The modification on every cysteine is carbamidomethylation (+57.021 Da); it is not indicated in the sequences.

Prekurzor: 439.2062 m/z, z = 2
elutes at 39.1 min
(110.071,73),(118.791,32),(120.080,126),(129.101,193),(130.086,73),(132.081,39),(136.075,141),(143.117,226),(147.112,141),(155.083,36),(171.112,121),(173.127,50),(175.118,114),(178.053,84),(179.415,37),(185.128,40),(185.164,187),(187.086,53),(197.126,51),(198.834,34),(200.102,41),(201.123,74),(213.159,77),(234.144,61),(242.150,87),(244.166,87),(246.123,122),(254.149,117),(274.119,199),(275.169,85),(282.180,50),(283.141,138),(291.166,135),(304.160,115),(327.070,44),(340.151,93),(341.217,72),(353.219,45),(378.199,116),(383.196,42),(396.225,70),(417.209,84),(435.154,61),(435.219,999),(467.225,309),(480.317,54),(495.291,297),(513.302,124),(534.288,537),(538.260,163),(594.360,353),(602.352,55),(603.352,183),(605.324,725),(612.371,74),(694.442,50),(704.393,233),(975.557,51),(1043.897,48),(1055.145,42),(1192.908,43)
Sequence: [Gln->pyro-Glu]-QDLAYER (high, 90%)
Formula: C38H56N10O14; Calculated mass: 876.3977 Da; Error: +0.1 ppm; Share of listed intensity explained: 11%; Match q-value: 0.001; Protein match: Eukaryotic translation initiation factor 3 subunit L (EIF3L, Q9Y262); Species: Homo sapiens; Order not fixed by the main ion series: Q1-L3
Peak assignments:
ion	m/z
immonium Y	136.075
y1	175.118
y2	304.160
b3	340.151
y3	467.225
y4	538.260

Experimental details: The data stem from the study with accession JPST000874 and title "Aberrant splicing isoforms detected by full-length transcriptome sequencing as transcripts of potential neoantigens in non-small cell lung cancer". Taxon: Homo sapiens. Conditions of this sample: material: cultured cells; health: non-small cell lung cancer; strain: VMRC-LCD; extract: tryptic peptides, SCX-StageTip fractionated. Proteins were cut into peptides with trypsin. Instrument of acquisition: Orbitrap Fusion Lumos.